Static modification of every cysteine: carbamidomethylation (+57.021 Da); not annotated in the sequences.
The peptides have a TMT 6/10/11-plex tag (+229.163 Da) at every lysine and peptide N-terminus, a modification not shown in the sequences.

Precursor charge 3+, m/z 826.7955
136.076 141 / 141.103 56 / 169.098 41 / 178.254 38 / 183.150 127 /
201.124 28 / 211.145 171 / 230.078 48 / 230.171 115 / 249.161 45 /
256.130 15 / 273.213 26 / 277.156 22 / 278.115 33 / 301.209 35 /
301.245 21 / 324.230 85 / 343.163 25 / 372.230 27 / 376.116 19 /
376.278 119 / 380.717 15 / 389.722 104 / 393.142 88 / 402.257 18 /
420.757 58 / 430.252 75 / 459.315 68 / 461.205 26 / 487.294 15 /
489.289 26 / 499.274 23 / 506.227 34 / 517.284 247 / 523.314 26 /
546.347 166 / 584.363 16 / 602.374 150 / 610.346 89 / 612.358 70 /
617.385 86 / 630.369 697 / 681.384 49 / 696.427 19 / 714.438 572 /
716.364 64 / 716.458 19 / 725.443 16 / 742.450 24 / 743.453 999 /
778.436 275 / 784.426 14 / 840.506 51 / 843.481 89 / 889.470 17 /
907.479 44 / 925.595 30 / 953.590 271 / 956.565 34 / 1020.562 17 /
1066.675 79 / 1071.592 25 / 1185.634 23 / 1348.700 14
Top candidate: AESLIPLLYNDLEPASM(ox)K (confidence 99%)
Chemical formula: C106[13C]8H186N22[15N]2O34S
Monoisotopic mass: 2477.3493 Da
Intensity explained: 95%
Protein match: 4-diphosphocytidyl-2-C-methyl-D-erythritol kinase (ispE, B8FY51)
Residues: 206-223
Taxon: Desulfitobacterium hafniense
Marked peaks:
136.076 141 immonium Y / 141.103 56 int(PA-CO) / 169.098 41 int(PA) / 178.254 38 ? / 183.150 127 int(IP-CO) /
201.124 28 int(SL) / 211.145 171 int(IP) / 230.078 48 int(ND) / 230.171 115 intact tag / 249.161 45 int(LY-CO) /
256.130 15 int(PAS) / 273.213 26 a1 / 277.156 22 int(LY) / 278.115 33 int(YN) / 301.209 35 b1 /
301.245 21 ? / 324.230 85 int(LIP) / 343.163 25 int(NDL) / 372.230 27 ? / 376.116 19 ? /
376.278 119 y1 / 380.717 15 y5-H2O²⁺ / 389.722 104 y5²⁺ / 393.142 88 int(YND) / 402.257 18 a2 /
420.757 58 ? / 430.252 75 b2 / 459.315 68 y2-CH4SO / 461.205 26 ? / 487.294 15 int(PLLY) /
489.289 26 a3 / 499.274 23 b3-H2O / 506.227 34 int(LYND) / 517.284 247 b3 / 523.314 26 y2 /
546.347 166 y3-CH4SO / 584.363 16 ? / 602.374 150 a4 / 610.346 89 y3 / 612.358 70 b4-H2O /
617.385 86 y4-CH4SO / 630.369 697 b4 / 681.384 49 y4 / 696.427 19 ? / 714.438 572 y5-CH4SO /
716.364 64 int(PLLYND) / 716.458 19 ? / 725.443 16 b5-H2O / 742.450 24 ? / 743.453 999 b5 /
778.436 275 y5 / 784.426 14 ? / 840.506 51 b6 / 843.481 89 y6-CH4SO / 889.470 17 y6-H2O /
907.479 44 y6 / 925.595 30 a7 / 953.590 271 b7 / 956.565 34 y7-CH4SO / 1020.562 17 y7 /
1066.675 79 b8 / 1071.592 25 y8-CH4SO / 1185.634 23 y9-CH4SO / 1348.700 14 y10-CH4SO

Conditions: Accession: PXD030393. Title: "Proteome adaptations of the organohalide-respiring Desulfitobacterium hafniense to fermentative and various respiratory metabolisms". Organism of origin: Desulfitobacterium hafniense DCB-2. The digest was prepared with trypsin. The instrument in this experiment was Orbitrap Fusion Lumos; ions were fragmented by HCD.